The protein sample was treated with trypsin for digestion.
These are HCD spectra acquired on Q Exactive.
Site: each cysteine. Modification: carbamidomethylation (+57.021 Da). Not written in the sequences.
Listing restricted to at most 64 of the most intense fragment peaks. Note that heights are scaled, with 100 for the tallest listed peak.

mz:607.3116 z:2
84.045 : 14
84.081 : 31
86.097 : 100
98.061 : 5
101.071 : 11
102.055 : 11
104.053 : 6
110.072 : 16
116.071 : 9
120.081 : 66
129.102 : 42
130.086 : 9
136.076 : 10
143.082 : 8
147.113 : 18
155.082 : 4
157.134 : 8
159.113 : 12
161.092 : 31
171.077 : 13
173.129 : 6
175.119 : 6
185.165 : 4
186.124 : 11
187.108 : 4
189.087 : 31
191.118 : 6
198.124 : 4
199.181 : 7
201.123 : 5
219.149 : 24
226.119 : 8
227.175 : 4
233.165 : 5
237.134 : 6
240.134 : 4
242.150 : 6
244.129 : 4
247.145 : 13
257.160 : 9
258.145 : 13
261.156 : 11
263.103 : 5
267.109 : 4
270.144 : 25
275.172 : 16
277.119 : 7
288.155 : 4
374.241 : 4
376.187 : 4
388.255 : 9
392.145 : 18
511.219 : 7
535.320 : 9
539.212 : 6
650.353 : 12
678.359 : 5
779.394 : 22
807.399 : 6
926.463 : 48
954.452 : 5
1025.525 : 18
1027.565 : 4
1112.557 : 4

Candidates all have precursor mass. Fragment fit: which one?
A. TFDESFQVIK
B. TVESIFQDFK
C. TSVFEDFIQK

C - TSVFEDFIQK. Matched b and y ions by option: 2 for A, 3 for B and 11 for C.

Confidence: 99%
What each peak is:
- 84.05: immonium E-H2O
- 84.08: immonium K-NH3
- 86.10: immonium L/I
- 101.07: immonium Q
- 102.06: immonium E
- 120.08: immonium F
- 129.10: y1-H2O
- 130.09: y1-NH3
- 147.11: y1
- 159.11: int SV-CO
- 161.09: a2
- 171.08: b2-H2O
- 187.11: int SV
- 189.09: b2
- 219.15: int VF-CO
- 242.15: int IQ
- 247.15: int VF
- 257.16: y2-H2O
- 258.15: y2-NH3
- 263.10: int DF
- 270.14: b3-H2O
- 275.17: y2
- 277.12: int FE
- 288.16: b3
- 376.19: int VFE
- 388.26: y3
- 392.15: int FED
- 535.32: y4
- 539.21: int FEDF
- 650.35: y5
- 779.39: y6
- 926.46: y7
- 1025.53: y8
- 1112.56: y9